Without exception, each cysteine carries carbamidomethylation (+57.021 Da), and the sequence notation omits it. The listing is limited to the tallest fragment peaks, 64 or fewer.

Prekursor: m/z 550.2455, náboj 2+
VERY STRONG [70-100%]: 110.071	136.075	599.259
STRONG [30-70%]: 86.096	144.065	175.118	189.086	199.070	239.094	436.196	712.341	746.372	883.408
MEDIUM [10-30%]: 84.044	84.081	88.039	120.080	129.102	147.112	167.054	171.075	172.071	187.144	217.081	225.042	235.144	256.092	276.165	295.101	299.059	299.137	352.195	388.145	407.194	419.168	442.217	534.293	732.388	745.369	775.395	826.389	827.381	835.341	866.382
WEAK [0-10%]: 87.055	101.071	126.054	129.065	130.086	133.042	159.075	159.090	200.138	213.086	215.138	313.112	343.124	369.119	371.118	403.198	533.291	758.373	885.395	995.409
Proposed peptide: DTGNLYCTR
Confidence in the match: confident
Other candidates: none found
Molecular formula: C44H70N14O17S; Mass error: +0.0 ppm; Explained intensity: 50%; Protein match: Desmocollin-2 (DSC2, Q02487); Location: 191-199; Species: Homo sapiens; Measured neutral mass: 1098.476 Da; Order taken from the database: D1-T2
Annotation:
| m/z | ion |
|---|---|
| 175.118 | y1 |
| 276.165 | y2 |
| 436.196 | y3 |
| 599.259 | y4 |
| 712.341 | y5 |
| 826.389 | y6 |
| 883.408 | y7 |
| 217.081 | b2 |
| 388.145 | b4 |
| 419.168 | y3-NH3 |
| 866.382 | y7-NH3 |
| 199.070 | b2-H2O |
| 256.092 | b3-H2O |
| 371.118 | b4-NH3 |
| 88.039 | a1 |
| 189.086 | a2 |
| 159.075 | internal TG |
| 172.071 | internal GN |
| 86.096 | L/I immonium |
| 87.055 | N immonium |
| 133.042 | C(cam) immonium |
| 136.075 | Y immonium |

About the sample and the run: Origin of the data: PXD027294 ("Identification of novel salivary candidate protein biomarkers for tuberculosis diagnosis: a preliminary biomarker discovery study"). Origin (species): Homo sapiens. Experimental condition: material: saliva. The peptides come from proteins digested with trypsin. For these measurements the instrument was Q Exactive and fragmentation was done by HCD.